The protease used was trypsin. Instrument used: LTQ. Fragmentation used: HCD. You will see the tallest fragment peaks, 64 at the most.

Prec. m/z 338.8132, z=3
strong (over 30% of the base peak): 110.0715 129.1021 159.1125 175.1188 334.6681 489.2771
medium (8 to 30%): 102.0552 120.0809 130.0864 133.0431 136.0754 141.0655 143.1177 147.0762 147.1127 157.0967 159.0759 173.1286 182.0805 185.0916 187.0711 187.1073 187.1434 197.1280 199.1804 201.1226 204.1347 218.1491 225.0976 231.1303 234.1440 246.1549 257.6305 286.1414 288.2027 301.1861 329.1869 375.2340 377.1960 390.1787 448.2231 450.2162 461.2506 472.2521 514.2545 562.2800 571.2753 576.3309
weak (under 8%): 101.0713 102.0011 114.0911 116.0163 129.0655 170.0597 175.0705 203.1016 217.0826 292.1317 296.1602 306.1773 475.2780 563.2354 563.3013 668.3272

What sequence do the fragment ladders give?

The precursor m/z of 338.8132 at charge 3+ translates to a neutral mass of 1013.418 Da.

Start at 19.018 (water plus a proton) and follow the y series from the C-terminus:
y1 175.1188: +156.1010 = R
y2 246.1549: +71.0361 = A
y3 377.1960: +131.0411 = M
y4 514.2545: +137.0585 = H
y5 571.2753: +57.0208 = G
y6 668.3272: +97.0519 = P
From the end of the y ladder to the whole peptide (MH+): 346.10 = perhaps C(+57.02) + W (order unknown)

Putting the steps together: <gap 346.10>PGHMAR. This is not a full sequence.

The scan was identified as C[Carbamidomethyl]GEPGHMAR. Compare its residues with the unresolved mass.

C[Carbamidomethyl]GE accounts for the 346.10 gap (calc. 346.095).
Peptide mass: 1013.417 Da (calculated).

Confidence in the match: firm
Peak assignments:
102.0552 imm. E
110.0715 imm. H
133.0431 a1
175.1188 y1
246.1549 y2
257.6305 y4++
286.1414 y5++
334.6681 y6++
377.1960 y3
514.2545 y4
571.2753 y5
668.3272 y6